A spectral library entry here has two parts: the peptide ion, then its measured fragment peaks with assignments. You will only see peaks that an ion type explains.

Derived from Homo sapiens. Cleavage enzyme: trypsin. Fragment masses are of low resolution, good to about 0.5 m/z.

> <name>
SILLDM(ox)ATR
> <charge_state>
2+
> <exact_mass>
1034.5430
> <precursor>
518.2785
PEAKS
173.10 [294] <a2> / 175.14 [43] <y1> / 201.12 [212] <b2> / 259.08 [53] <y2-NH3> / 276.11 [120] <y2> / 314.29 [276] <b3> / 347.19 [70] <y3> / 399.35 [104] <a4>
418.15 [999] <y7 2+> / 427.27 [215] <b4> / 509.00 [573] <precursor-H2O 2+> / 609.40 [882] <y5> / 610.44 [148] <y5 isotope> / 722.37 [621] <y6> / 723.37 [240] <y6 isotope> / 760.22 [95] <b7>
835.45 [913] <y7> / 836.44 [353] <y7 isotope> / 843.48 [53] <b8-H2O> / 861.53 [102] <b8> / 862.53 [22] <b8 isotope>
//
How sure: 99%

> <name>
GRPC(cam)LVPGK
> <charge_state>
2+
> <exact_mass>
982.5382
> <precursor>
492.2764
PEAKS
147.11 [21] <y1> / 301.19 [458] <y3> / 483.22 [93] <precursor-H2O 2+> / 584.46 [53] <b5> / 683.34 [999] <b6> / 684.37 [303] <b6 isotope> / 770.44 [62] <y7> / 771.43 [14] <y7 isotope>
837.42 [63] <b8> / 838.37 [17] <b8 isotope>
//
How sure: 99%